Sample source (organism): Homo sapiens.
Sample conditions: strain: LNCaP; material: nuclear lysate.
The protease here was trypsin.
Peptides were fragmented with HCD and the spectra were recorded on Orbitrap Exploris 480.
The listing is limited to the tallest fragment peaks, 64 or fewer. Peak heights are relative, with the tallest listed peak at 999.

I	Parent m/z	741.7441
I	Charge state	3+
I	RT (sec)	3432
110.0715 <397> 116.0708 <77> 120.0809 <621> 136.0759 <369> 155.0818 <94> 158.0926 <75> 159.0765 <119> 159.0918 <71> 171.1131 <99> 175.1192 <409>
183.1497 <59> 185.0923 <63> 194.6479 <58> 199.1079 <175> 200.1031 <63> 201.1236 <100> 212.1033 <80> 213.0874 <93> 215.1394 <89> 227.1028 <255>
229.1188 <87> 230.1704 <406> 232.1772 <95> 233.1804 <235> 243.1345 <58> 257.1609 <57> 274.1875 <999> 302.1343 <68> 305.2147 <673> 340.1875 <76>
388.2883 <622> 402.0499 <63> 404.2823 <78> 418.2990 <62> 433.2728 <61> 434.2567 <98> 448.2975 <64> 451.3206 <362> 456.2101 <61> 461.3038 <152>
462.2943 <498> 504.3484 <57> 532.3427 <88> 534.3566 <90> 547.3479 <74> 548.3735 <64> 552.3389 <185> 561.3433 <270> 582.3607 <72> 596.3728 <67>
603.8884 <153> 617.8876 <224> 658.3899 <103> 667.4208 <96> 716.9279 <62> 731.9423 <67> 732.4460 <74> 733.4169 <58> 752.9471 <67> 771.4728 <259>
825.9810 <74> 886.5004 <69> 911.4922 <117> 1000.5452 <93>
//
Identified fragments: 175.1192 = y1+; 274.1875 = y2+; 658.3899 = y6+; 771.4728 = y7+; 886.5004 = y8+; 1000.5452 = y9+; 716.9279 = y10++; 825.9810 = y12++; 159.0765 = b2+; 158.0926 = y1-NH3+; 257.1609 = y2-NH3+; 456.2101 = b5-H2O+; 302.1343 = int(SDV); 733.4169 = int(AK[TMTpro]ND); 120.0809 = imm(F); 305.2147 = tag ion
Ranking:
1. TGISDVFAK[TMTpro]NDLAVVDVR | 99%
Intensity explained: 35% | Backbone bonds with an ion: 9 of 17 | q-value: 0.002 | Observed mass: 2222.210 Da